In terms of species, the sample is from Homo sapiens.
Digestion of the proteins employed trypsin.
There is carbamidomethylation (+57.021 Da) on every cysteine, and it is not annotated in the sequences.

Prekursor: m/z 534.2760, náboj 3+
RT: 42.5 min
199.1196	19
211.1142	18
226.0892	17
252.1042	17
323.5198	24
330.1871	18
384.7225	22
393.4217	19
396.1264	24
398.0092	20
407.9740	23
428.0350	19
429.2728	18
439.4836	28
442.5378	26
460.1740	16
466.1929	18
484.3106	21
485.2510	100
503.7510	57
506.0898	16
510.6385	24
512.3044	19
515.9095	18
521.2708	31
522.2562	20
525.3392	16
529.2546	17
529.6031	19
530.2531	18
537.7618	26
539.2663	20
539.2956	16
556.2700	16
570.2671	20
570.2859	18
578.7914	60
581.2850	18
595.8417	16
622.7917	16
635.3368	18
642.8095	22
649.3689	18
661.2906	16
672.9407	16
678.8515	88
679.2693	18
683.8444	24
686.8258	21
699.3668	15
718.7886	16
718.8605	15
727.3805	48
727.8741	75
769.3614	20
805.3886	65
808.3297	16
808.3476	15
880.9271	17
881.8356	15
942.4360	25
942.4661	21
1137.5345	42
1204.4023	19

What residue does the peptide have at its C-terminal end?
Lysine (K)

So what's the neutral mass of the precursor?
The value is 1599.806 Da, the product of (m/z − 1.00728) and 3.

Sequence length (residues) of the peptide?
The peptide is 14 residues long.

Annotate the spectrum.
805.3886 y7, 942.4360 y8 +H, 522.2562 y9^2+ +T, 578.7914 y10^2+ +L, 635.3368 y11^2+ +L, 678.8515 y12^2+ +S, 727.3805 y13^2+ +P, 642.8095 b11^2+, 570.2859 y10-17^2+, 718.8605 b13-18^2+, 649.3689 internal-PSLLTH

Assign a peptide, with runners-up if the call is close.
FPSLLTHNENMVAK
ID confidence: near certain

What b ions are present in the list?
b11.

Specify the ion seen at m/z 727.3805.
m/z 727.3805 is identified as y13^2+, representing the last 13 residues (PSLLTHNENMVAK), charge 2+.

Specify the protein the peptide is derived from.
Large ribosomal subunit protein uL1 (RPL10A, P62906), residues 134 to 147.